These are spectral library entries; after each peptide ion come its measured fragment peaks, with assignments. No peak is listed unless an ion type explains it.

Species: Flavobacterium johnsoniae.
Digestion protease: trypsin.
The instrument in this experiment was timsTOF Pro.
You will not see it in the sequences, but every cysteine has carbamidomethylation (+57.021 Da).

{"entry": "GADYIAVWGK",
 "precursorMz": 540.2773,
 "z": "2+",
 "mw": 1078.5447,
 "MZ": [951.495, 933.480, 836.466, 673.401, 672.338, 560.318, 489.284, 463.216, 414.213, 390.211, 348.191, 244.091],
 "h": [23, 5, 27, 76, 5, 100, 21, 15, 7, 73, 9, 13],
 "annotation": ["y8", "y8-H2O", "y7", "y6", "b7-H2O", "y5", "y4", "internal-ADYI", "internal-AVWG", "y3", "internal-YIA", "b3"]}
Match confidence: confident

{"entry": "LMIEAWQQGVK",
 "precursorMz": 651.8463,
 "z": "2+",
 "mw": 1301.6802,
 "MZ": [1189.607, 1058.560, 1041.540, 1000.496, 945.478, 816.433, 745.402, 744.380, 728.377, 559.319, 529.784, 487.261, 473.239, 459.264, 431.261, 414.233, 374.173, 358.213, 314.168, 303.201, 217.136],
 "h": [11, 97, 7, 5, 100, 99, 53, 5, 7, 47, 28, 15, 6, 7, 18, 13, 5, 9, 10, 9, 16],
 "annotation": ["y10", "y9", "y9-NH3", "b8", "y8", "y7", "y6", "b6", "y6-NH3", "y5", "y9++", "b4", "y8++", "a4", "y4", "y4-NH3", "internal-MIE", "b3", "internal-IEA", "y3", "a2"]}
Match confidence: confident